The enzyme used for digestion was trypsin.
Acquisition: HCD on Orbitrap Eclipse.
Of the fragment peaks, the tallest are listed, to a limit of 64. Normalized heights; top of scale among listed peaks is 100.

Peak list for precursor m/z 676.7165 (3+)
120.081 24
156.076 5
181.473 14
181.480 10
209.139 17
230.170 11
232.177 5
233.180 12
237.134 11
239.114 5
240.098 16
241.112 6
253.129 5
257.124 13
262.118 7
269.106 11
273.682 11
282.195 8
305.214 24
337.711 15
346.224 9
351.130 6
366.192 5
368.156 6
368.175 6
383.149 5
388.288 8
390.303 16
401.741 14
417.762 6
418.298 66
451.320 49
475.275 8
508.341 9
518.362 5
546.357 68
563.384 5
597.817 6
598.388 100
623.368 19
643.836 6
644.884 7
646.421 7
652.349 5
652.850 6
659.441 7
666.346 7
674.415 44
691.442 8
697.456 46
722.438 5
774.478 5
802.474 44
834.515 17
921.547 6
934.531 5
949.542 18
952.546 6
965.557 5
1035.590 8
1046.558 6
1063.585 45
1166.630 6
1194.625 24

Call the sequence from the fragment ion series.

Precursor record: m/z 676.7165 | charge 3+ | neutral mass 2027.128 Da.

y series, reading in from the C-terminus, initial value water plus a proton (19.018):
y1 451.320: +432.302 = K(+304.21)
y2 598.388: +147.068 = F
y3 697.456: +99.068 = V
y4 834.515: +137.059 = H
y5 965.557: +131.042 = M
What is left from the last y ion to MH+: 1062.58 = residues left unassigned

b-ion series, N-terminus onward, starting at 1.007 (a proton):
b1 418.298: +417.291 = L/I with the terminal +304.21
b2 546.357: +128.059 = Q
b3 674.415: +128.058 = Q
b4 802.474: +128.059 = Q
b5 949.542: +147.068 = F
b6 1063.585: +114.043 = N
b7 1194.625: +131.040 = M

Calculated mass 2027.127 Da; matched peptide [+304.2071]-LQQQFNMHVFK[+304.2071]. The steps do not tell L from I, so the letters chosen there are not shown by the ladders.

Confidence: confident, 99%
Peak identities:
451.320 y1
598.388 y2
697.456 y3
834.515 y4
417.762 y4^2
965.557 y5
418.298 b1
546.357 b2
674.415 b3
802.474 b4
949.542 b5
1063.585 b6
1194.625 b7
666.346 b8^2
1046.558 b6-NH3
390.303 a1
518.362 a2
646.421 a3
774.478 a4
921.547 a5
1035.590 a6
1166.630 a7
209.139 int HV-CO
237.134 int HV
241.112 int MH-CO
257.124 int QQ
262.118 int FN
269.106 int MH
368.175 int MHV
383.149 int NMH
120.081 F immonium
305.214 whole tag